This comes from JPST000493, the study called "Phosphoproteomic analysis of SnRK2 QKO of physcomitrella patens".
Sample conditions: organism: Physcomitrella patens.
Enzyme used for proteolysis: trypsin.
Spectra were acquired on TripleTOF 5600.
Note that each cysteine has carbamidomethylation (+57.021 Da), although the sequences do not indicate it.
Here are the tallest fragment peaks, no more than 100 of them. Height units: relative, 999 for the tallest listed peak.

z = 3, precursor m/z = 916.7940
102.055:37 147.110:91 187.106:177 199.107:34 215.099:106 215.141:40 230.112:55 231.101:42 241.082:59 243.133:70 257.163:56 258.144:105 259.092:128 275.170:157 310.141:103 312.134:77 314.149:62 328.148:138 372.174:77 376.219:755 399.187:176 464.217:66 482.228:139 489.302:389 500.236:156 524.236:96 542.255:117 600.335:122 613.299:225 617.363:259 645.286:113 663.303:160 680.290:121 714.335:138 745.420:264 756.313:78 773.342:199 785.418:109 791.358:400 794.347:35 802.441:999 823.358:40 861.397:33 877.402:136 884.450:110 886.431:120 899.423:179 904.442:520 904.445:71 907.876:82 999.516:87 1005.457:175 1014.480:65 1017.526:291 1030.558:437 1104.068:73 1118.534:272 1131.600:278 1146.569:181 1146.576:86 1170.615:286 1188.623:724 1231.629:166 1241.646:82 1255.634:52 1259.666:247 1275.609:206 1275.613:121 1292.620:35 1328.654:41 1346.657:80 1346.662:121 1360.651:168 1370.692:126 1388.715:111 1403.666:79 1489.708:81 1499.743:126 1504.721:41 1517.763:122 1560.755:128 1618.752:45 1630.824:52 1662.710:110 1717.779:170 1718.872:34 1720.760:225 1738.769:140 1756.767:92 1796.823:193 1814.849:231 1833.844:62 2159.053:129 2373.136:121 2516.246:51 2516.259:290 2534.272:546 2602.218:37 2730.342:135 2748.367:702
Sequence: DVPTEATYQLLEEAGTDLGQQLTQK, probability 0.99
Chemical formula: C118H190N30O45; Calculated monoisotopic mass: 2747.3501 Da; Mass error: +3.6 ppm; Matched intensity: 64%; Neutral mass: 2747.360 Da; Residues the ladder does not order: D1-V2, P3-E5, A6-T7
Identified fragments:
* 147.110 = y1
* 275.170 = y2
* 376.219 = y3
* 489.302 = y4
* 617.363 = y5
* 745.420 = y6
* 802.441 = y7
* 1030.558 = y9
* 1131.600 = y10
* 1188.623 = y11
* 1259.666 = y12
* 1388.715 = y13
* 1517.763 = y14
* 1630.824 = y15
* 1104.068 = y20++
* 2534.272 = y23
* 215.099 = b2
* 542.255 = b5
* 714.335 = b7
* 877.402 = b8
* 1005.457 = b9
* 1118.534 = b10
* 1231.629 = b11
* 1360.651 = b12
* 1489.708 = b13
* 1560.755 = b14
* 1833.844 = b17
* 2373.136 = b22
* 2602.218 = b24
* 257.163 = y2-H2O
* 258.144 = y2-NH3
* 600.335 = y5-NH3
* 785.418 = y7-NH3
* 1170.615 = y11-H2O
* 1241.646 = y12-H2O
* 1370.692 = y13-H2O
* 1499.743 = y14-H2O
* 2516.246 = y23-H2O
* 524.236 = b5-H2O
* 187.106 = a2
* 2748.367 = precursor
* 199.107 = int. PT
* 215.141 = int. LT
* 230.112 = int. TQ
* 241.082 = int. EE-H2O
* 243.133 = int. LE
* 259.092 = int. EE
* 310.141 = int. PTE-H2O
* 314.149 = int. GQQ
* 328.148 = int. PTE
* 372.174 = int. LEE
* 399.187 = int. PTEA
* 464.217 = int. ATYQ
* 500.236 = int. PTEAT
* 663.303 = int. PTEATY
* 102.055 = E immonium